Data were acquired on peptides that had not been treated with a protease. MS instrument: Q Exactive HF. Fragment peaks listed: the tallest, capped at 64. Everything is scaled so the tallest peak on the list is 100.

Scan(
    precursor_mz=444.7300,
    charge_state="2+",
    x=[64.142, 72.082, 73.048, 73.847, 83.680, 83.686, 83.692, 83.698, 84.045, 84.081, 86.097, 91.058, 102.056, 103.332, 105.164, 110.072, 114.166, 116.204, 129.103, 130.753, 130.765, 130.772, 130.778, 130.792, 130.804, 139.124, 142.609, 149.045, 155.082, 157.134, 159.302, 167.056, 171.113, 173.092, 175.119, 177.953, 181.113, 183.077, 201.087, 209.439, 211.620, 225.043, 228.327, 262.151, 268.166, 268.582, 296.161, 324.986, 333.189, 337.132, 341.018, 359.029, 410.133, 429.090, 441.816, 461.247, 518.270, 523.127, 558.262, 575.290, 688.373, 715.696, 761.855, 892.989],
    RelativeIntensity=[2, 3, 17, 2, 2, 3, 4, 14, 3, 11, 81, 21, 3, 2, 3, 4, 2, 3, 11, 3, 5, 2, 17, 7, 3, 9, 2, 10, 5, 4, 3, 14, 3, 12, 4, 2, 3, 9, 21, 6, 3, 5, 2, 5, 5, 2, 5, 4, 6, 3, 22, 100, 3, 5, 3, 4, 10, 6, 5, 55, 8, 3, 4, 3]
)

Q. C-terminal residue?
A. R (arginine).

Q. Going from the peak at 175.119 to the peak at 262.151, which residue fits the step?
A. The residue matching the gap of 87.032 is serine (S), residue mass 87.032.

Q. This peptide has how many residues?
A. Number of residues: 9.

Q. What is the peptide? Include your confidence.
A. EAIGGQASR
ID confidence: 0.99
Next best: none

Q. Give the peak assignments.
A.
84.045 immonium E-H2O
86.097 immonium L/I
102.056 a1+
173.092 a2+
175.119 y1+
183.077 b2-H2O+
201.087 b2+
262.151 y2+
296.161 b3-H2O+
333.189 y3+
461.247 y4+
518.270 y5+
558.262 y6-NH3+
575.290 y6+
688.373 y7+

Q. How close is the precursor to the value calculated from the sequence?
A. Expected m/z 444.7303; deviation -0.7 ppm.